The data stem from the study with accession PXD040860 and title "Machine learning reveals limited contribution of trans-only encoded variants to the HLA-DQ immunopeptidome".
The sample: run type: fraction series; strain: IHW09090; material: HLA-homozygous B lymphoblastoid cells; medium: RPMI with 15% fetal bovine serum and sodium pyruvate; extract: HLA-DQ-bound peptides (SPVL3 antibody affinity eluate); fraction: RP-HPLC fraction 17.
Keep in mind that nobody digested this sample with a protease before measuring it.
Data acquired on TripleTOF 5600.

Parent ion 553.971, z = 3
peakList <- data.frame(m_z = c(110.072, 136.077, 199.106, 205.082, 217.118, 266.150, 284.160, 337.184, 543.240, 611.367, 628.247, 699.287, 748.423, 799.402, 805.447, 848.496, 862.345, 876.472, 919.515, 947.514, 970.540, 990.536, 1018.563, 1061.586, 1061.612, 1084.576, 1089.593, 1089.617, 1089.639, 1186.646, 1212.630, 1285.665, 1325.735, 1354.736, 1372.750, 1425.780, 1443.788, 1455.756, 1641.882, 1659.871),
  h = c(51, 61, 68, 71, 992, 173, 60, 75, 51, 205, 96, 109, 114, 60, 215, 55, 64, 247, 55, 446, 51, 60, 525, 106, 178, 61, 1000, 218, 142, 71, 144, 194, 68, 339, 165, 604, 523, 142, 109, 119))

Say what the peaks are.
y2 at 217.118, b2++ at 136.077, b5 at 611.367, b6 at 748.423, b7 at 805.447, b8 at 876.472, b9 at 947.514, b10 at 1018.563, b11 at 1089.593, b12 at 1186.646, b14 at 1372.750, b15 at 1443.788, y2-H2O at 199.106, b14-H2O at 1354.736, b15-H2O at 1425.780, int(PVS-H2O) at 266.150, int(PVS) at 284.160, immonium H at 110.072

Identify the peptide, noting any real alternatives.
RNVLQHGAAAAPVSAPT (confidence 99%)